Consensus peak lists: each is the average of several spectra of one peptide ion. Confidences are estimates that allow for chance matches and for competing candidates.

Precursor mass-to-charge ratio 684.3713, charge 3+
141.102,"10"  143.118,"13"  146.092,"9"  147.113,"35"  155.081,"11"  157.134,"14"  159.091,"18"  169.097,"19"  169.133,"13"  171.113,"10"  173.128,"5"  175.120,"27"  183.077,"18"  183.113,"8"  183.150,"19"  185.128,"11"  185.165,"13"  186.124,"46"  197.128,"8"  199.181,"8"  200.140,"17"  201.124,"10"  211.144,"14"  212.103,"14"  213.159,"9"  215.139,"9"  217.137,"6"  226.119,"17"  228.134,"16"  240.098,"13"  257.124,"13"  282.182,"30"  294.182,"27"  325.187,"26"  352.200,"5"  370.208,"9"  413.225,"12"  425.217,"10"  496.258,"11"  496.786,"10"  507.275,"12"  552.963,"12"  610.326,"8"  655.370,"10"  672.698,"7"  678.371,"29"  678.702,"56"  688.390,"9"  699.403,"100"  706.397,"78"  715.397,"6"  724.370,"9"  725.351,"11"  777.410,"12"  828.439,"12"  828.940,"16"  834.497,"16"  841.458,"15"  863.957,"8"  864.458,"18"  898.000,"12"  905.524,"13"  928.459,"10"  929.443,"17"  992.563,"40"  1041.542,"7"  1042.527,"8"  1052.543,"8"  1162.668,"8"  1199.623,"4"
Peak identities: y1 (147.11); y2 (294.18); y3 (425.22); y4 (496.26); y6 (706.40); y7 (834.50); y8 (905.52); y9 (992.56); y9^2 (496.79); y11 (1162.67); y12^2 (655.37); y14^2 (777.41); y15^2 (841.46); y16^2 (898.00); b2 (257.12); b3 (370.21); b2-NH3 (240.10); b3-H2O (352.20); b5-NH3 (610.33); b6-H2O (724.37); b6-NH3 (725.35); b8-H2O (928.46); b8-NH3 (929.44); b9-H2O (1041.54); b9-NH3 (1042.53); b11-H2O (1199.62); prec-H2O^3 (678.37); prec-NH3^3 (678.70); int. GI-CO (143.12); int. IA-CO (157.13); int. GI (171.11); int. IS-CO (173.13); int. IS-H2O (183.11); int. PI-CO (183.15); int. IA (185.13); int. AK (200.14); int. IS (201.12); int. PI (211.14); int. PIA (282.18); int. PIAM (413.23)
Best candidate: QQLKEDFGISAKPIAMFK, 99%
Calculated monoisotopic mass: 2050.0921 Da
Share of listed intensity explained: 57%
Backbone bonds with an ion: 13 of 17
Protein: Uncharacterized protein YeaC (yeaC, P76231)
Order taken from the database: E5-D6, G8-I9, P13-I14

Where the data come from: Origin (species): Escherichia coli. The experiment used HCD for fragmentation.